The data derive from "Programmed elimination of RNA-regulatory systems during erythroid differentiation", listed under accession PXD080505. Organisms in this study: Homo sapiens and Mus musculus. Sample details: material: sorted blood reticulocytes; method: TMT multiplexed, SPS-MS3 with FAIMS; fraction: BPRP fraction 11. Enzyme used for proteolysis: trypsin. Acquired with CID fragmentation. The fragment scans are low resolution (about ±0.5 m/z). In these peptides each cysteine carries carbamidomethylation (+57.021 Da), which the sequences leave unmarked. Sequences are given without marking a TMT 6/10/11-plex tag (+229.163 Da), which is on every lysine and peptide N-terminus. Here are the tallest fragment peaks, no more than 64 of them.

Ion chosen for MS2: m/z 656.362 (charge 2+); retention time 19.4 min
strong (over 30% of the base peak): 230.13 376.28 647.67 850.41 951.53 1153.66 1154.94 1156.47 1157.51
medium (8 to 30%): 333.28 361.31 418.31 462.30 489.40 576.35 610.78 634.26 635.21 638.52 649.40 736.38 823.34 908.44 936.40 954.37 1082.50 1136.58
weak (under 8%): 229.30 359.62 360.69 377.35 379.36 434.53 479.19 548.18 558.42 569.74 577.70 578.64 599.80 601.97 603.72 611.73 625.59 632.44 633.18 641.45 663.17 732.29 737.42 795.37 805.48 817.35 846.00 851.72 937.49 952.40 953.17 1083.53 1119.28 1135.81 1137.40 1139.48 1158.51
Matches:
#1 MTNSCLK: 0.99
Modifications: only the fixed ones | Molecular formula: C49[13C]8H100N12[15N]2O16S2 | Calculated mass: 1310.7092 Da | Intensity explained: 50% | Cleavages seen: 6 of 6 | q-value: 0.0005 | Neutral mass: 1310.709 Da | Order taken from the database: none
Peak identities:
mz,ion
333.28,a1+
361.31,b1+
376.28,y1+
377.35,y1+ iso1
462.30,b2+
489.40,y2+
558.42,b3-H2O+
576.35,b3+
632.44,y3-NH3+
647.67,p-H2O++
649.40,y3+
736.38,y4+
737.42,y4+ iso1
795.37,a5+
805.48,b5-H2O+
823.34,b5+
850.41,y5+
908.44,a6+
936.40,b6+
937.49,b6+ iso1
951.53,y6+
952.40,y6+ iso1